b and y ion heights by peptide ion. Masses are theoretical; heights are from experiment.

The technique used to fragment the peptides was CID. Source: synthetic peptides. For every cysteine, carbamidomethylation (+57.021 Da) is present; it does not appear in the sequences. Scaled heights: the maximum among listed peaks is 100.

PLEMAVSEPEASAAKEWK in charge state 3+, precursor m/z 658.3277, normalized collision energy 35
-----
211.144 5% "b2"
333.192 16% "y2"
340.187 12% "b3"
410.222 2% "y7^2"
445.740 4% "y8^2"
462.235 2% "y3"
471.227 8% "b4"
510.261 1% "y9^2"
542.264 13% "b5"
558.788 18% "y10^2"
590.330 2% "y4"
623.309 8% "y11^2"
641.333 18% "b6"
661.367 1% "y5"
666.825 8% "y12^2"
716.359 35% "y13^2"
728.365 3% "b7"
732.404 4% "y6"
751.878 39% "y14^2"
756.374 1% "b15^2"
817.398 40% "y15^2"
819.436 4% "y7"
820.895 22% "b16^2"
857.407 5% "b8"
881.919 100% "y16^2"
890.473 5% "y8"
913.935 1% "b17^2"
938.461 18% "y17^2"
954.460 1% "b9"
1019.516 1% "y9"
1083.503 2% "b10"
1116.568 6% "y10"
1154.540 1% "b11"
1245.611 1% "y11"
1312.609 1% "b13"
1332.643 1% "y12"
1383.646 1% "b14"
1431.711 1% "y13"
1640.784 1% "b16"
-----

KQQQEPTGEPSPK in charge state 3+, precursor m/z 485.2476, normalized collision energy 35
-----
129.084 1% "b2^2"
147.113 1% "y1"
166.102 1% "y3^2"
193.113 1% "b3^2"
214.629 2% "y4^2"
244.166 4% "y2"
257.143 11% "b4^2"
257.161 11% "b2"
307.661 8% "y6^2"
321.664 39% "b5^2"
331.198 1% "y3"
358.185 1% "y7^2"
370.190 5% "b6^2"
385.219 9% "b3"
406.711 100% "y8^2"
420.714 20% "b7^2"
428.250 42% "y4"
449.225 3% "b8^2"
471.232 5% "y9^2"
513.278 27% "b4"
513.746 27% "b9^2"
535.262 2% "y10^2"
557.293 5% "y5"
562.273 1% "b10^2"
599.291 3% "y11^2"
605.789 1% "b11^2"
614.314 15% "y6"
642.321 76% "b5"
654.315 24% "b12^2"
663.320 1% "y12^2"
715.362 4% "y7"
739.373 1% "b6"
812.415 25% "y8"
840.421 1% "b7"
897.442 1% "b8"
941.457 1% "y9"
1026.485 1% "b9"
1123.538 1% "b10"
-----

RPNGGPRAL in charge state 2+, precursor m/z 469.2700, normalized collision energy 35
-----
132.102 1% "y1"
203.139 13% "y2"
213.116 1% "b4^2"
228.650 1% "y4^2"
241.627 1% "b5^2"
254.161 16% "b2"
285.672 1% "y6^2"
290.154 2% "b6^2"
359.240 27% "y3"
368.204 100% "b3"
391.219 43% "y8^2"
403.723 69% "b8^2"
425.226 11% "b4"
456.293 7% "y4"
482.247 21% "b5"
513.314 5% "y5"
570.336 12% "y6"
579.300 6% "b6"
684.379 11% "y7"
735.401 2% "b7"
781.432 58% "y8"
-----